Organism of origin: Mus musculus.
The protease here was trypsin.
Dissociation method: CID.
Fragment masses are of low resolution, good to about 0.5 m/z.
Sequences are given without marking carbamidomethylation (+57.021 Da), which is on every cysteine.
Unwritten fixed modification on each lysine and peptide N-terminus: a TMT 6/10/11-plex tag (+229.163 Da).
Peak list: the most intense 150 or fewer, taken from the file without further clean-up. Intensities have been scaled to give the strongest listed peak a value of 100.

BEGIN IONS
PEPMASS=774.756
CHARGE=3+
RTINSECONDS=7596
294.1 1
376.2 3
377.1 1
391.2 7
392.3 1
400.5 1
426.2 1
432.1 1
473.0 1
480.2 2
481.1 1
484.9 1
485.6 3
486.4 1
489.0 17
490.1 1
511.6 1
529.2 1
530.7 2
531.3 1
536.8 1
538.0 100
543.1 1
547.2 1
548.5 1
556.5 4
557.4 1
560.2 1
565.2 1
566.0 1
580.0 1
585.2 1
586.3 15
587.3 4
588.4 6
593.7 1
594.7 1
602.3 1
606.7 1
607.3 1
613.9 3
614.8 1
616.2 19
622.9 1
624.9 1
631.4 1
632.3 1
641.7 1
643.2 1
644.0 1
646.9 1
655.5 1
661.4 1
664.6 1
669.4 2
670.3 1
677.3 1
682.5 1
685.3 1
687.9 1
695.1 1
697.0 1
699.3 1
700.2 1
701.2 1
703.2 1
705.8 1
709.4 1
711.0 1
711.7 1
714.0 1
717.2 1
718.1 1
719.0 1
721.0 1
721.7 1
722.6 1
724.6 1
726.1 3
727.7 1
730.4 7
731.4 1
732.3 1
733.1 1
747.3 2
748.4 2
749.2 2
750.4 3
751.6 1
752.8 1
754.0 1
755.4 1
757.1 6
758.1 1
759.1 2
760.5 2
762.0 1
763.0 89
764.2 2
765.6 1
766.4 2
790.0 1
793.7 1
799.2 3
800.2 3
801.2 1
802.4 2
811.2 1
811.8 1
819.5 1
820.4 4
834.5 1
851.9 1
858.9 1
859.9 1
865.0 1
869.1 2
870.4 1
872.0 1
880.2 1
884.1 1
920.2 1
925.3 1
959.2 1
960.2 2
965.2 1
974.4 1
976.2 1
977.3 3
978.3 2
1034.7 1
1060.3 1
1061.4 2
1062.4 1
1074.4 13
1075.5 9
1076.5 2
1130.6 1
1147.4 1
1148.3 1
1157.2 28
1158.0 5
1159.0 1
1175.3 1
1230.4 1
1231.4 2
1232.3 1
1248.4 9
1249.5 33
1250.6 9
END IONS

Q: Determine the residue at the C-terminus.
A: K, lysine.

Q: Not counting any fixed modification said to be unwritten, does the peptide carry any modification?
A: Yes (phosphorylation on T14).

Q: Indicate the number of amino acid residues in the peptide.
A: Number of residues: 17.

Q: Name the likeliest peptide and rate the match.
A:
1. LSVNGVCTSTPPLT[Phospho]PIK [99%]

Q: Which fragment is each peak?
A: 376.2 y1, 586.3 y3, 977.3 y6, 1074.4 y7, 538.0 y7²⁺, 588.4 y8²⁺, 799.2 b6, 1248.4 b10, 869.1 b14²⁺, 763.0 y12-H3PO4²⁺, 616.2 b10-H2O²⁺ or b10-NH3²⁺, 377.1 y1 M+1, 587.3 y3 M+1, 978.3 y6 M+1, 1075.5 y7 M+1

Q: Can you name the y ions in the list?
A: y1, y3, y6, y7 and y8.

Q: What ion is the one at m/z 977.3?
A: m/z 977.3 is labelled y6, which refers to the last 6 residues (PLTPIK), charge 1+.